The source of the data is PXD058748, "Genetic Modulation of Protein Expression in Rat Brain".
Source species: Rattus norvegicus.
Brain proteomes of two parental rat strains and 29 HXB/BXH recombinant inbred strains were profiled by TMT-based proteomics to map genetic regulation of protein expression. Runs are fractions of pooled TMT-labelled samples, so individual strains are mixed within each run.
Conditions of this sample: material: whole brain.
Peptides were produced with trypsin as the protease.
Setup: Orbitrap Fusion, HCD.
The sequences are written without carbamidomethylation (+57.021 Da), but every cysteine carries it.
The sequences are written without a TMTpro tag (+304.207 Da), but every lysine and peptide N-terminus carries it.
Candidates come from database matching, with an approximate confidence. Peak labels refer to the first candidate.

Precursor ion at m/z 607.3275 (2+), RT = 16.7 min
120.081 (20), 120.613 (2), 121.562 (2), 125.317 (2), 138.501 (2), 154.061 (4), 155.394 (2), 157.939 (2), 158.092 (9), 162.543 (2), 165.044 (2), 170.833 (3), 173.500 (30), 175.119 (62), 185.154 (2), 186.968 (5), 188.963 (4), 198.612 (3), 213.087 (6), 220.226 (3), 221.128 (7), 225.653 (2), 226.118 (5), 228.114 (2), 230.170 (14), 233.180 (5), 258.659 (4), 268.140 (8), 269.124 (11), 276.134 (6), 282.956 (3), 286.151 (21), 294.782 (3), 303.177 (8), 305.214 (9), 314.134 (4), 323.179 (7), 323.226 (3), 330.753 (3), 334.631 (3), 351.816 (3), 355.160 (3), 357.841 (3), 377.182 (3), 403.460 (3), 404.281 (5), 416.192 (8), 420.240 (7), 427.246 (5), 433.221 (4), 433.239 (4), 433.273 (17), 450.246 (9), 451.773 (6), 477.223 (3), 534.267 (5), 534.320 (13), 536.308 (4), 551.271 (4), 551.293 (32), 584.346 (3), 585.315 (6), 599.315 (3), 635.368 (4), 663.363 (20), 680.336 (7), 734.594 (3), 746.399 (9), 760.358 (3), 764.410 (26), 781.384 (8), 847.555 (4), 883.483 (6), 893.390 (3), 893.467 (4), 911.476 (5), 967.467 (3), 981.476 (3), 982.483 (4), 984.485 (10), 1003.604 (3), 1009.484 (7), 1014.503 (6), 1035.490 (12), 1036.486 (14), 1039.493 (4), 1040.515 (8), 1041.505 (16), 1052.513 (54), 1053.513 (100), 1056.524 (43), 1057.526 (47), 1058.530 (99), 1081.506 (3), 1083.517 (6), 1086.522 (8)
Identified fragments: 120.081 imm. F, 158.092 y1-NH3, 175.119 y1, 286.151 y2-NH3, 303.177 y2, 305.214 whole tag, 377.182 internal-TFQ, 433.221 y3-NH3, 433.273 b1, 450.246 y3, 534.267 y4-NH3, 534.320 b2, 551.293 y4, 635.368 a3, 663.363 b3, 680.336 y5, 746.399 b4-H2O, 764.410 b4, 781.384 y6, 883.483 a5, 893.467 b5-H2O, 911.476 b5
Ranking:
#1 QTETFQR [almost certain]
Precursor error: -1.6 ppm; Matched intensity: 30%; Cleavages seen: 6 of 6; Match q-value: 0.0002; Species: Rattus norvegicus; Observed mass: 1212.640 Da